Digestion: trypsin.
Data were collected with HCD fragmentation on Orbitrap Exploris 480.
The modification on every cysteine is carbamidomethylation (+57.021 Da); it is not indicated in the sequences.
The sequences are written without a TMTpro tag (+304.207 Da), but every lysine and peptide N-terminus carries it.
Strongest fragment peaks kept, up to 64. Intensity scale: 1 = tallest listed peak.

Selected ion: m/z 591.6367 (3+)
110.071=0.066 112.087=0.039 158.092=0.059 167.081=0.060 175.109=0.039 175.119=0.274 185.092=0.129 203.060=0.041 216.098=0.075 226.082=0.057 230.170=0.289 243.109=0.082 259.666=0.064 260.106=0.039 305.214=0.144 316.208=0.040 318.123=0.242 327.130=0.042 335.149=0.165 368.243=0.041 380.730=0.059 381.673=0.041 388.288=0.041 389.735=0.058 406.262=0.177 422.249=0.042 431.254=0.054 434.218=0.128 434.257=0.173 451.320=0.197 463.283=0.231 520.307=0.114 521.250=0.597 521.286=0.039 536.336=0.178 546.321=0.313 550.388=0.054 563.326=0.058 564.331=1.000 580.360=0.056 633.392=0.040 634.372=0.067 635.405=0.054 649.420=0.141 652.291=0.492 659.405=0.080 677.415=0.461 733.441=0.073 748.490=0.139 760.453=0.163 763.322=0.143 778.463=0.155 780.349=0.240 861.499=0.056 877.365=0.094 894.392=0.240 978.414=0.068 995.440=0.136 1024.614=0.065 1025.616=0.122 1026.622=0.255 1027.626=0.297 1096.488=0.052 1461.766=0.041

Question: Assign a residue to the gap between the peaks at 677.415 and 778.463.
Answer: They sit 101.048 apart, and that matches threonine (T) (residue mass 101.048).

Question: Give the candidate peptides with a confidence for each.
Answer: {"TGTLTTNQMSVCR": 0.99}

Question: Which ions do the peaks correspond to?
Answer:
y(1)	175.119
y(2)	335.149
y(3)	434.218
y(4)	521.250
y(5)	652.291
y(6)	780.349
y(7)	894.392
y(8)	995.440
y(9)	1096.488
b(1)	406.262
b(2)	463.283
b(3)	564.331
b(4)	677.415
b(5)	778.463
y(1)-NH3	158.092
y(2)-NH3	318.123
y(6)-NH3	763.322
y(6)-H2O²⁺	381.673
y(7)-NH3	877.365
y(8)-NH3	978.414
b(3)-H2O	546.321
b(4)-H2O	659.405
b(5)-H2O	760.453
b(6)-H2O	861.499
a(3)	536.336
a(4)	649.420
int. TN	216.098
int. NQ	243.109
int. QM	260.106
imm. R-NH3	112.087
cleaved tag	305.214

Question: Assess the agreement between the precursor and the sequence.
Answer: Calculation gives m/z 591.6367, hence an error of +0.1 ppm.

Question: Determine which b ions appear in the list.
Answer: b1, b2, b3, b4 and b5.